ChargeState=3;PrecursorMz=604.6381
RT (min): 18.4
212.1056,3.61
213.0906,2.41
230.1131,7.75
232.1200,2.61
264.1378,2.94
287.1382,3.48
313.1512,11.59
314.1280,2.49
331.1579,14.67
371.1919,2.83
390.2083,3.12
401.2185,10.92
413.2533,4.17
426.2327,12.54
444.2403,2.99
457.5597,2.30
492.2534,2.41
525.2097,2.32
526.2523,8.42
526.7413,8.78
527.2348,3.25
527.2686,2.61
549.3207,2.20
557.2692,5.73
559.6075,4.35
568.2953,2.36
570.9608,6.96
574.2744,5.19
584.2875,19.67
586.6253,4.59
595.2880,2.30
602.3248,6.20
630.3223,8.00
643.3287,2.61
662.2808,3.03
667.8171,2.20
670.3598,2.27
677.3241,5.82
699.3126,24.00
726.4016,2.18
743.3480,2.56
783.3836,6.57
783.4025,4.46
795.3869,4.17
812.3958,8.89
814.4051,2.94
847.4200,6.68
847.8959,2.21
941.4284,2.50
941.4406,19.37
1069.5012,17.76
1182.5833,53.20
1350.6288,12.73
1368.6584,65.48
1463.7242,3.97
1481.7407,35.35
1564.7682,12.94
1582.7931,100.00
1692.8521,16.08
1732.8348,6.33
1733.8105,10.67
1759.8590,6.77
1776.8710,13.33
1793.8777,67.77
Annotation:
m/z 212.1056: b2-H2O
m/z 230.1131: b2
m/z 264.1378: y4^2+
m/z 313.1512: b3-H2O
m/z 331.1579: b3
m/z 371.1919: int. LQE
m/z 390.2083: y3
m/z 401.2185: int. TLW
m/z 413.2533: int. LWL
m/z 426.2327: b4-H2O
m/z 444.2403: b4
m/z 526.2523: y9-H2O^2+
m/z 526.7413: y9-NH3^2+
m/z 527.2686: y4
m/z 557.2692: int. WLQE
m/z 584.2875: y5
m/z 602.3248: a5
m/z 630.3223: b5
m/z 699.3126: y6
m/z 783.3836: y13-NH3^2+
m/z 812.3958: y7
m/z 847.4200: y14-NH3^2+
m/z 941.4406: y8
m/z 1069.5012: y9
m/z 1182.5833: y10
m/z 1368.6584: y11
m/z 1463.7242: y12-H2O
m/z 1481.7407: y12
m/z 1564.7682: y13-H2O
m/z 1582.7931: y13
m/z 1692.8521: y14-H2O
Sequence: TQTLWLQELDGHQSR
How sure: 99%
Close rivals: -
Modifications: none
Elemental formula: C78H122N24O26
Theoretical neutral mass: 1810.8962 Da
Explained intensity: 71%
Bonds covered: 11 of 14
Protein match: Uncharacterized protein (Amuc_1034, B2UQX5)
Protein positions: 278-292
Organism: Akkermansia muciniphila
Measured neutral mass: 1810.892 Da
Order taken from the database: T1-Q2, Q13-R15

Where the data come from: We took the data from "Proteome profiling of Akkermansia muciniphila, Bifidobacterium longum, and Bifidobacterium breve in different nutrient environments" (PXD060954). The sample material stems from Akkermansia muciniphila ATCC BAA-835. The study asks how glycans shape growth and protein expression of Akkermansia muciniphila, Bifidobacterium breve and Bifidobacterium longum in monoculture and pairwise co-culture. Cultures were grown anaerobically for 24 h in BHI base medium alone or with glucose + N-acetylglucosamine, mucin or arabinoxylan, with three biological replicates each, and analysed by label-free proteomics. Recorded for this sample: strain: ATCC BAA-835; treatment: monoculture; medium: BHI base medium; material: cell pellet; time: 24 h. Proteolysis was carried out with trypsin. These spectra were measured on timsTOF Pro.